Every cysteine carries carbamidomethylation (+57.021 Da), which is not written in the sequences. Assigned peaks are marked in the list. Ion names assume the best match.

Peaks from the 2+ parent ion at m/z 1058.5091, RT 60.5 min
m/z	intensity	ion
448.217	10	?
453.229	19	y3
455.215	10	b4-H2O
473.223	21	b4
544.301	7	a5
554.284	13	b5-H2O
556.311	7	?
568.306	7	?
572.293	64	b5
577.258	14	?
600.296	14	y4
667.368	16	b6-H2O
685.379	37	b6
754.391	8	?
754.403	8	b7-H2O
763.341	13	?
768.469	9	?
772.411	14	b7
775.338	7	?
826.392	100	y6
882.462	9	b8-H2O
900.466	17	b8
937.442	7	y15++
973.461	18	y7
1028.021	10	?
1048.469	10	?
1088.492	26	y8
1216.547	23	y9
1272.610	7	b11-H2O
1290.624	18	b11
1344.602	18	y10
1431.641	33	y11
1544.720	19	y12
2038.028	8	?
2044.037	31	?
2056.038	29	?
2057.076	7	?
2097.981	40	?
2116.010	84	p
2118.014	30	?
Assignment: EITEVLSQQDFPEFFMR [very strong, 99%]
Elemental formula: C96H142N22O30S
Calculated mass: 2114.9983 Da
Precursor error: +2.5 ppm
Intensity explained: 72%
Bond coverage: 11 of 16
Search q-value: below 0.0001
Protein: 2,3-bisphosphoglycerate-independent phosphoglycerate mutase (gpmI, A0A3M7TFB7)
Species: Chryseobacterium nematophagum

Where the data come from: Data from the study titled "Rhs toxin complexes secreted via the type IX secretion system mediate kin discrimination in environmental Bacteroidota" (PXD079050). This one is from Chryseobacterium nematophagum. Proteins were subjected to digestion with trypsin. Data acquired on timsTOF HT.